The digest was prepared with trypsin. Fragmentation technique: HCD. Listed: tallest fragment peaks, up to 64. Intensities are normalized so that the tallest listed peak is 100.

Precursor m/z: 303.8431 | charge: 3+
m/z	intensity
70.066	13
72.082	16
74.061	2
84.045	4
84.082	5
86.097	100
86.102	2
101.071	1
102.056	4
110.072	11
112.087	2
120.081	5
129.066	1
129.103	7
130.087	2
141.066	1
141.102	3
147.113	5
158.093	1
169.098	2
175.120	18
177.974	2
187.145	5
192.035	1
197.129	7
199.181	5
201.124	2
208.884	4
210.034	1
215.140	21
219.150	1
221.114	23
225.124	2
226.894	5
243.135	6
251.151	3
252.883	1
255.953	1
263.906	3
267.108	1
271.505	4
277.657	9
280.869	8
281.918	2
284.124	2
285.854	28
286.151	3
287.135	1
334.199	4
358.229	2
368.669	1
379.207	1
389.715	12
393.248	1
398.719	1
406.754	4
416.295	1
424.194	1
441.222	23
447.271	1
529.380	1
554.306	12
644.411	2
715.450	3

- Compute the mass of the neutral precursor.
  In daltons, 908.507, from (m/z − 1.00728) × 3.

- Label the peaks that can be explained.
  175.120 y1, 441.222 y3, 221.114 y3++, 554.306 y4, 277.657 y4++, 334.199 y5++, 398.719 y6++, 243.135 b2, 158.093 y1-NH3, 286.151 y2-H2O, 287.135 y2-NH3, 424.194 y3-NH3, 389.715 y6-H2O++, 225.124 b2-H2O, 215.140 a2, 251.151 LH internal, 267.108 HE internal, 84.045 immonium E-H2O, 86.097 immonium L/I, 102.056 immonium E, 110.072 immonium H, 112.087 immonium R-NH3

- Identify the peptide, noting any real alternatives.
  LELLHER
Reliability: 0.85
Could also be: ELLIHER [0.10]
Another sequence also explains some of the peaks.

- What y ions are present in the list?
  y1, y3, y4, y5 and y6.

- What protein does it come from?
  Girdin (CCDC88A, Q3V6T2), residues 1163 to 1169.

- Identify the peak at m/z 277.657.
  The peak at m/z 277.657 belongs to y4++, i.e. the last 4 residues (LHER), charge 2+.